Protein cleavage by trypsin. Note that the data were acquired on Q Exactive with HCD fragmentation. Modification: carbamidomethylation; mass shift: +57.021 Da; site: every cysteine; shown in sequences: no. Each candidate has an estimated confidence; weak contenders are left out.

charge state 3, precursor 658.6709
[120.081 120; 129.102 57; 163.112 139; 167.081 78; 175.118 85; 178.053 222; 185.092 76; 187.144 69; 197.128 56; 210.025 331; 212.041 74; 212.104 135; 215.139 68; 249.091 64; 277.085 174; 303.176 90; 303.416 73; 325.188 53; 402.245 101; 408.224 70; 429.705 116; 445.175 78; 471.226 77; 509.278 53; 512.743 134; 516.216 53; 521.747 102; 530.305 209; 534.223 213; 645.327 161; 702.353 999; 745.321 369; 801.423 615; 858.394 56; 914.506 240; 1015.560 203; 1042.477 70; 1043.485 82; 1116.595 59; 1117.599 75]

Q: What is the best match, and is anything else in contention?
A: {"M(+15.99)ESVAPNLTTLVGDQVGAR": "99%"}

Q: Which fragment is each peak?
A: y1 at 175.12, internal-LT-CO at 187.14, internal-LT-H2O at 197.13, internal-PN at 212.10, internal-LT at 215.14, a2 at 249.09, b2 at 277.09, y3 at 303.18, internal-PNL at 325.19, y4 at 402.25, b4-H2O at 445.18, b5-H2O at 516.22, y5 at 530.31, b5 at 534.22, y6 at 645.33, y7 at 702.35, b7 at 745.32, y8 at 801.42, b8 at 858.39, y9 at 914.51, y10 at 1015.56, b10-H2O at 1042.48, b10-NH3 at 1043.49, y11 at 1116.60, y11 isotope at 1117.60

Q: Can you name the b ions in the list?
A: b2, b5, b7 and b8.

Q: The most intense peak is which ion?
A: The peak at m/z 702.353 is assigned to y7, which represents the last 7 residues (GDQVGAR), charge 1+.